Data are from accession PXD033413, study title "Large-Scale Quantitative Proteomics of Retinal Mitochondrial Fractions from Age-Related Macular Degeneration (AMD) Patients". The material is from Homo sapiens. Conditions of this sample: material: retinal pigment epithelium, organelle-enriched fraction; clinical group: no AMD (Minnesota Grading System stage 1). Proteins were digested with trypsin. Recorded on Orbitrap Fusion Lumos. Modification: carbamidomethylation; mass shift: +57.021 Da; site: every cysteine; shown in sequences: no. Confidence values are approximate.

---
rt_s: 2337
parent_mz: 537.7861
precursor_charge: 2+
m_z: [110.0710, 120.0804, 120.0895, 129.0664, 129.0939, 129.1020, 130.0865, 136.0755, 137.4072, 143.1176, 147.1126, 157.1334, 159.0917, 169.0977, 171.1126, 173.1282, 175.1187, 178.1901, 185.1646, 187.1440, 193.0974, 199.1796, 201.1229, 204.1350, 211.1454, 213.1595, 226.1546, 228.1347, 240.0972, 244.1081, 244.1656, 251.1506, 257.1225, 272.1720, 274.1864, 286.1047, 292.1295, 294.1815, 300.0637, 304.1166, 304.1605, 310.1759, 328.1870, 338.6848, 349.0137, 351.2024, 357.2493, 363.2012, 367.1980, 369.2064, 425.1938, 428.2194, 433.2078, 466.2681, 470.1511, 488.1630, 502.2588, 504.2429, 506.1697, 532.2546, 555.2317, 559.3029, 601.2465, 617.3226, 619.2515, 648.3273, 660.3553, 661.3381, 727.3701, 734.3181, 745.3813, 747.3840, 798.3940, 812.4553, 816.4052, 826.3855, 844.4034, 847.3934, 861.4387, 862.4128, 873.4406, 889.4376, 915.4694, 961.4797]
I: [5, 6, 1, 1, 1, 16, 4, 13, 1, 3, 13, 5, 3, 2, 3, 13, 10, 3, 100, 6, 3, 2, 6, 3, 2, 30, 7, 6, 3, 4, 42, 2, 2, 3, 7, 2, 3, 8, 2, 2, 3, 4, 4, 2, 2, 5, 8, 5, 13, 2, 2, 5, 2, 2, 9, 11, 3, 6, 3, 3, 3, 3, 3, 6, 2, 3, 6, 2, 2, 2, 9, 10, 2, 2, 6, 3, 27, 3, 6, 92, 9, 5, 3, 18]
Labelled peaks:
147.11	y1
244.17	y2
357.25	y3
559.30	y5
660.36	y6
747.38	y7
862.41	y8
961.48	y9
213.16	b2
328.19	b3
129.10	y1-H2O
130.09	y1-NH3
226.15	y2-H2O
844.40	y8-H2O
310.18	b3-H2O
185.16	a2
211.15	internal LP
Leading candidate: LVS[+27.9949]STSDLPK
Estimated probability: 90%
Molecular formula: C46H79N11O18; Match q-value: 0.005; From protein: Hydroxymethylglutaryl-CoA synthase, mitochondrial (HMGCS2, P54868); Organism: Homo sapiens; Measured neutral mass: 1073.558 Da